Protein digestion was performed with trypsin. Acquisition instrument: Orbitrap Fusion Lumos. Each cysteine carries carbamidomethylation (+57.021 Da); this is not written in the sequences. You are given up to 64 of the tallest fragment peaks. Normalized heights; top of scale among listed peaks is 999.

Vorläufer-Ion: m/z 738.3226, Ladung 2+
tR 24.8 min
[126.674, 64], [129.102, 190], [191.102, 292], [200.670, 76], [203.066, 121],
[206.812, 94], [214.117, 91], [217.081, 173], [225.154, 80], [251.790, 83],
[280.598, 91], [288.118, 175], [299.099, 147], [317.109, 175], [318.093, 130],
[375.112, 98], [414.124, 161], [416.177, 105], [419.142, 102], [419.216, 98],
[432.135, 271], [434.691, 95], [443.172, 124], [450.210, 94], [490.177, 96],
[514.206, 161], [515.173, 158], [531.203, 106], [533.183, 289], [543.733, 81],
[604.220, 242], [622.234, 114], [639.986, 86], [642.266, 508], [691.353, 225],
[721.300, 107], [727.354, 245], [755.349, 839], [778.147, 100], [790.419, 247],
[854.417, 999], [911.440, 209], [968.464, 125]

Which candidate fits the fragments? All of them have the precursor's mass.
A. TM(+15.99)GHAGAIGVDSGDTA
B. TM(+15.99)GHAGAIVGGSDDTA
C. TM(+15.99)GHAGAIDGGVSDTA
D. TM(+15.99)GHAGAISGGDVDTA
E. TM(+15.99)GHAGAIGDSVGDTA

Result: B, TM(+15.99)GHAGAIVGGSDDTA. For the b and y ions, the match counts are 7 for A, 10 for B, 6 for C, 7 for D and 6 for E.

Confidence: probable, 90%
Not ruled out: TMGH(+15.99)AGAIVGGSDDTA - unlikely, 10%
Peak annotations (top candidate): 191.102 (y2); 203.066 (int(SD)); 214.117 (int(VGG)); 217.081 (int(DT)); 288.118 (y3-H2O); 317.109 (int(GGSD)); 318.093 (int(SDD)); 375.112 (int(GSDD)); 419.142 (int(SDDT)); 443.172 (b4); 450.210 (b5-CH4SO); 490.177 (y5-H2O); 514.206 (b5); 604.220 (y7-H2O); 622.234 (y7); 642.266 (b7); 691.353 (b8-CH4SO); 721.300 (y8); 727.354 (a8); 755.349 (b8); 790.419 (b9-CH4SO); 854.417 (b9); 911.440 (b10); 968.464 (b11)